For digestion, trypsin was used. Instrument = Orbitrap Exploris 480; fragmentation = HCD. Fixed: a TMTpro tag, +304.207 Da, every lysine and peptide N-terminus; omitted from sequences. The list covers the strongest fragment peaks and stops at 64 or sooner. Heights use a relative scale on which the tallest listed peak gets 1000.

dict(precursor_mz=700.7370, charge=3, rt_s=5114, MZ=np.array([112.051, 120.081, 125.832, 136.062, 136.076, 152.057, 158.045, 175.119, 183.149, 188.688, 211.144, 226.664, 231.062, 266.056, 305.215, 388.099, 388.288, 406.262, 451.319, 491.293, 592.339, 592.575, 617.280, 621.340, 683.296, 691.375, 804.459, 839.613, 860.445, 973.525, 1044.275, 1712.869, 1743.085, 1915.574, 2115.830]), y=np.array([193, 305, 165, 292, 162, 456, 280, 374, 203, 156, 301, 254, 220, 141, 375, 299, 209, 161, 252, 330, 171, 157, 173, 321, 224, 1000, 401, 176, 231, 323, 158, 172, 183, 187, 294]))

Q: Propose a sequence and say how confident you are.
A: WAELLPLLQQCQVVR
Confidence: secure

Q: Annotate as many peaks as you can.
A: 175.119 y1 | 305.215 tag ion | 491.293 b1 | 592.339 y10^2 | 691.375 b3 | 804.459 b4 | 860.445 y7 | 973.525 y8

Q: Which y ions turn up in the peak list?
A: y1, y7, y8 and y10.

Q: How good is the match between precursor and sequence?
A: The error is +0.3 ppm relative to the theoretical m/z of 700.7368.

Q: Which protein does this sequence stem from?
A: Ribonuclease inhibitor (RNH1, P13489), residues 20 to 34.